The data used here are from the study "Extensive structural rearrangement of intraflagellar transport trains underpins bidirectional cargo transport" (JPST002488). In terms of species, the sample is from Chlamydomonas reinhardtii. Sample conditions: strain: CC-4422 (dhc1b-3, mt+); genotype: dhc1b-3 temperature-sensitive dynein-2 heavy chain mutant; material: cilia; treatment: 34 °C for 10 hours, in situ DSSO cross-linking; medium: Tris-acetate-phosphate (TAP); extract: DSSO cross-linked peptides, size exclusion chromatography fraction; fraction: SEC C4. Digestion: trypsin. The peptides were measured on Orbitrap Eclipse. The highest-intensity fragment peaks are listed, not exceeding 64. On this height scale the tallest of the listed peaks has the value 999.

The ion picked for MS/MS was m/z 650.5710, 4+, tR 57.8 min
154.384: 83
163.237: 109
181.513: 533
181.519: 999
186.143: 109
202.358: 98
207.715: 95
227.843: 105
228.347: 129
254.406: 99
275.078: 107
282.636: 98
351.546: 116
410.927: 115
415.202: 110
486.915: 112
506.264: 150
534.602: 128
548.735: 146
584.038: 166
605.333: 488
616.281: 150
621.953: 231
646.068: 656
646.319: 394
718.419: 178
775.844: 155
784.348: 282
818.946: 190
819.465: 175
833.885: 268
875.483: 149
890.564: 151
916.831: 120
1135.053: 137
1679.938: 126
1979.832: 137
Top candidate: HYHATLEWGKDGGDVNTLVDMLK [0.90]
PTMs: none
Theoretical neutral mass: 2598.2537 Da
Backbone bonds with an ion: 6 of 22
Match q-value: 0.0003
Species: Chlamydomonas reinhardtii
Precursor neutral mass: 2598.255 Da
Stretches of unproven order: H1-D14, D20-K23
Ions assigned: p-H2O++++ 646.07, y5 605.33, p-NH3++++ 646.32, b14++ 784.35, b15++ 833.89, y6 718.42, y7 819.47, b14-NH3++ 775.84, y4 506.26